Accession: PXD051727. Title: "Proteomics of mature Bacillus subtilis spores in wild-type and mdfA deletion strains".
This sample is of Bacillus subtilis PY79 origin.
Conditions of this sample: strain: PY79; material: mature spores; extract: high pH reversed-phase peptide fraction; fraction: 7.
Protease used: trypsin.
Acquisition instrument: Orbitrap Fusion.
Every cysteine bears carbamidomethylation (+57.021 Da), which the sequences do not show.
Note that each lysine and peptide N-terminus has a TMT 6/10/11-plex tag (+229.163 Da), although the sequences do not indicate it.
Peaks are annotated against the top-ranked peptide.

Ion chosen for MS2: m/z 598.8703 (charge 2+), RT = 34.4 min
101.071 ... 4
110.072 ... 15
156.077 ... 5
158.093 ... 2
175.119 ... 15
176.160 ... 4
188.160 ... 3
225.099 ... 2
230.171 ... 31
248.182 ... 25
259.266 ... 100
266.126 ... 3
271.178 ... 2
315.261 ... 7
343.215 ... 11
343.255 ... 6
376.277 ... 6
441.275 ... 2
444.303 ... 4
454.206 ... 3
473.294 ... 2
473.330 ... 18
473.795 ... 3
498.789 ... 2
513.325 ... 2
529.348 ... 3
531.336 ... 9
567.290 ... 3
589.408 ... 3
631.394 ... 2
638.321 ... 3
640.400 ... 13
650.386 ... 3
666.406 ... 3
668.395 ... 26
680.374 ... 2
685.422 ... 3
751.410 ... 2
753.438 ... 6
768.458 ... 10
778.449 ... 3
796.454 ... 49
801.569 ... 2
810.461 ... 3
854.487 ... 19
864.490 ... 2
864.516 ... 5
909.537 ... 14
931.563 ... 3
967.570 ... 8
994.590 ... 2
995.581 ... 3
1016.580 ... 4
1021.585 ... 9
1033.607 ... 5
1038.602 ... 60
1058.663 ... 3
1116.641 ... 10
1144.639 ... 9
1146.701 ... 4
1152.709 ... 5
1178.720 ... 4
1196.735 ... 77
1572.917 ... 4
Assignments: [(175.119, "y1 +R"), (529.348, "y4 +QLI"), (666.406, "y5 +H"), (753.438, "y6 +S"), (854.487, "y7 +T"), (343.255, "b1 +I"), (444.303, "b2 +T"), (531.336, "b3 +S"), (668.395, "b4 +H"), (796.454, "b5 +Q"), (909.537, "b6 +L"), (158.093, "y1-NH3"), (271.178, "y2-NH3"), (513.325, "b3-H2O"), (650.386, "b4-H2O"), (778.449, "b5-H2O"), (315.261, "a1"), (640.400, "a4"), (768.458, "a5"), (1196.735, "p"), (454.206, "internal TSHQ"), (101.071, "imm Q"), (110.072, "imm H"), (230.171, "intact tag")]
Peptide: ITSHQLIR
Confidence in the match: 99%
Formula: C50[13C]4H94N15[15N]O14 | Monoisotopic mass: 1195.7240 Da | Mass error: +1.7 ppm | Matched intensity: 48% | Bonds covered: 7 of 7 | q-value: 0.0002 | Source protein: Uncharacterized oxidoreductase YhxC (yhxC, P40397) | Protein positions: 139-146 | Organism: Bacillus subtilis | Observed mass: 1195.726 Da | Order not fixed by the main ion series: none